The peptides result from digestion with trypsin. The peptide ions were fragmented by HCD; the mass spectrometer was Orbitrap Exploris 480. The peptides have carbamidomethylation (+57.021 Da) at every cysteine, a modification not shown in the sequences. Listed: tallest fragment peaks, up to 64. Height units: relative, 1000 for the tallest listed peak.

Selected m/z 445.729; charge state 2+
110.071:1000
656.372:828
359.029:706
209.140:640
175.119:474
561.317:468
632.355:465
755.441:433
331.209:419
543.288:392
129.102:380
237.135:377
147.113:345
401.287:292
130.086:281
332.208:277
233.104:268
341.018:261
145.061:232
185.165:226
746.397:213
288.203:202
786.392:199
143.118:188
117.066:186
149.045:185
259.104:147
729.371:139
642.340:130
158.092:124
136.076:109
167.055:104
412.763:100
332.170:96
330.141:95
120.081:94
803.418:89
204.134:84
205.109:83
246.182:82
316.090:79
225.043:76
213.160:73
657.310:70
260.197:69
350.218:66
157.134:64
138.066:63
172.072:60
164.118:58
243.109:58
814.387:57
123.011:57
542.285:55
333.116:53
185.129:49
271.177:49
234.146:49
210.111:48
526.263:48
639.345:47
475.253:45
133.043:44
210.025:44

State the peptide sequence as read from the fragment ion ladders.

A neutral mass of 889.443 Da follows from the precursor at m/z 445.729 with charge 2+.

Reading from the C-terminal end, the y series starts at water plus a proton (19.018):
y1 175.119: +156.101 = R
y2 288.203: +113.084 = L/I
y3 401.287: +113.084 = L/I
y4 561.317: +160.030 = C(+57.02)
y5 632.355: +71.038 = A
y6 746.397: +114.042 = N
y7 803.418: +57.021 = G
Whole peptide (MH+) minus the last y ion: 87.03 = S

b ladder, starting at 1.007 for a proton, read from the N-terminus:
b2 145.061: +144.054 = possibly G + S
b3 259.104: +114.043 = N
b4 330.141: +71.037 = A

Matched peptide: SGNACILR. Calculated mass: 889.444 Da. Telling L from I takes more than these masses.

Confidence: very strong, 99%
Ions assigned: 175.119 (y1 +R), 288.203 (y2 +L), 401.287 (y3 +I), 561.317 (y4 +C), 632.355 (y5 +A), 746.397 (y6 +N), 803.418 (y7 +G), 145.061 (b2 +SG), 259.104 (b3 +N), 330.141 (b4 +A), 158.092 (y1-NH3), 271.177 (y2-NH3), 729.371 (y6-NH3), 786.392 (y7-NH3), 117.066 (a2), 243.109 (GNA internal), 133.043 (immonium C(cam))